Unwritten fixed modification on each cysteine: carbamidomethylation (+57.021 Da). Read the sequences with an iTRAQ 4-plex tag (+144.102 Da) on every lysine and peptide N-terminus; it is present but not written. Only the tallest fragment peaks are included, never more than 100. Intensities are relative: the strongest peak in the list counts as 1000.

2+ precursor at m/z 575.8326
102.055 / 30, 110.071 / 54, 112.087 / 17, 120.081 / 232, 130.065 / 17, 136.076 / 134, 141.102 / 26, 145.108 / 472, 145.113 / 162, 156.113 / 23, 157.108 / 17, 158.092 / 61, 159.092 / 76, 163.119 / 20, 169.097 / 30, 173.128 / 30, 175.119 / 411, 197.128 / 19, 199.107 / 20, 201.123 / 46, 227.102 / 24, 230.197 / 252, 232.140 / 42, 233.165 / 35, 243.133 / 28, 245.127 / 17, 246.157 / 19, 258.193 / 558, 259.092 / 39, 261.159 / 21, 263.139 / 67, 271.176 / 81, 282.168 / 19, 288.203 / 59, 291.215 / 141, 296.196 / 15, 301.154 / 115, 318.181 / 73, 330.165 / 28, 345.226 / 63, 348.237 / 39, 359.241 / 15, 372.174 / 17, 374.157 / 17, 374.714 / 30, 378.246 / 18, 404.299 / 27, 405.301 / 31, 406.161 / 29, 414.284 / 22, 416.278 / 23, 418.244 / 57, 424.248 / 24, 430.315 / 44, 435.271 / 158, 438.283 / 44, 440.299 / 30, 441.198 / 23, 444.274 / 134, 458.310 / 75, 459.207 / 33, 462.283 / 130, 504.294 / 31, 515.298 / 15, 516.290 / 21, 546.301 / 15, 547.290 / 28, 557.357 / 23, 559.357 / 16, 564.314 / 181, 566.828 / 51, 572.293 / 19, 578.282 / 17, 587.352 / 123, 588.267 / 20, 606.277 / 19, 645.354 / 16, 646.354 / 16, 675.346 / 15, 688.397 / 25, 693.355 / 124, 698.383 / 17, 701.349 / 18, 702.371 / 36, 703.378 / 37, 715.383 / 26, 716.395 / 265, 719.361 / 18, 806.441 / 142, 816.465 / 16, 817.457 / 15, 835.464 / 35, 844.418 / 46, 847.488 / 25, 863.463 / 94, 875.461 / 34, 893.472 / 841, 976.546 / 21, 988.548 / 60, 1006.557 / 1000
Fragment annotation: immonium E 102.055, immonium R-NH3 112.087, immonium F 120.081, tag ion 145.108, y1-H2O 157.108, y1-NH3 158.092, internal-SL-CO 173.128, y1 175.119, internal-SL 201.123, a1 230.197, internal-FI-CO 233.165, internal-LE 243.133, b1 258.193, internal-EE 259.092, internal-FI 261.159, y2-NH3 271.176, y2 288.203, internal-SLE 330.165, b2 345.226, internal-LEE 372.174, internal-EEF 406.161, y3-NH3 418.244, a3 430.315, y3 435.271, b3-H2O 440.299, b3 458.310, internal-SLEE 459.207, y4-H2O 546.301, y4-NH3 547.290, a4 559.357, y4 564.314, parent-H2O++ 566.828, b4 587.352, y5-H2O 675.346, a5 688.397, y5 693.355, b5-H2O 698.383, b5 716.395, y6 806.441, a6 835.464, b6 863.463, y7-H2O 875.461, y7 893.472, b7 976.546
Peptide: LSLEEFIR, 99%
Chemical formula: C50[13C]3H87N12[15N]O15 | Calculated mass: 1149.6516 Da | Matched intensity: 61% | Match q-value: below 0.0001 | Neutral mass: 1149.651 Da | Residues whose order the peaks leave open: none

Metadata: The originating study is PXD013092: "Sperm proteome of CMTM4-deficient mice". Organism: Mus musculus. Conditions of this sample: material: sperm; itraq mix: Cmtm4 knockout and wild type. The digesting enzyme was trypsin. Instrument used: Q Exactive.